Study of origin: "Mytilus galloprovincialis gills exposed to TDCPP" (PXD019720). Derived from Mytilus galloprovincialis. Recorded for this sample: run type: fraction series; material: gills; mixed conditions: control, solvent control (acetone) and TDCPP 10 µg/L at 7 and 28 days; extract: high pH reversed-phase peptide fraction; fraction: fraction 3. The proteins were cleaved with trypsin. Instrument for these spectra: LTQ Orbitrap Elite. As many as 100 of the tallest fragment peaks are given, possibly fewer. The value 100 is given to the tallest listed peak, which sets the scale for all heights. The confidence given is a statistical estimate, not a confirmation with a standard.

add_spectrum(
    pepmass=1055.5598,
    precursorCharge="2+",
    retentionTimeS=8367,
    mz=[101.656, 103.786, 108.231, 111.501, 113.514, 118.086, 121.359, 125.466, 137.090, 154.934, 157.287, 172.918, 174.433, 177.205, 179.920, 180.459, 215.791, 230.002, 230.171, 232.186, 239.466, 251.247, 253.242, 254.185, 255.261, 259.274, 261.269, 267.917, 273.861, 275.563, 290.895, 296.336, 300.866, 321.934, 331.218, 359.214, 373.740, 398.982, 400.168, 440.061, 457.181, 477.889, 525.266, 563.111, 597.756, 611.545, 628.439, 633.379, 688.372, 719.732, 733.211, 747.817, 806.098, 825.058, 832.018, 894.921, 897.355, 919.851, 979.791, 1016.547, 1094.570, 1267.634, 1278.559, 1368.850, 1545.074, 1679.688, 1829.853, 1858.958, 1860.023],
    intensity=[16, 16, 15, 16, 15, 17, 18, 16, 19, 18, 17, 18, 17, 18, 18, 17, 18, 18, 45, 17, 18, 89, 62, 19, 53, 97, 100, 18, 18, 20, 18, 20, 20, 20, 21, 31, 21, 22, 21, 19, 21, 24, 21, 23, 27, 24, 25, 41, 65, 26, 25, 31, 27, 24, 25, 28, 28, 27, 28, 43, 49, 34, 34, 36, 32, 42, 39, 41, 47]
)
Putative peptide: (+229.16)-ELTDNTLC(+57.02)SITAEGK(+229.16) - 90%
Mods: a TMT 6/10/11-plex tag on the N-terminus, carbamidomethylation on C8 and a TMT 6/10/11-plex tag on K15
Calculated mass: 2109.1029 Da
Precursor error: +1.0 ppm
Bond coverage: 4 of 14
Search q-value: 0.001
Precursor neutral mass: 2109.105 Da
Residues the ladder does not order: L2-D4, N5-L7, C8-T11, A12-K15
Peak labels: 230.171 [cleaved tag] | 331.218 [a1] | 359.214 [b1] | 633.379 [y4] | 688.372 [b4] | 1016.547 [b7] | 1094.570 [y8]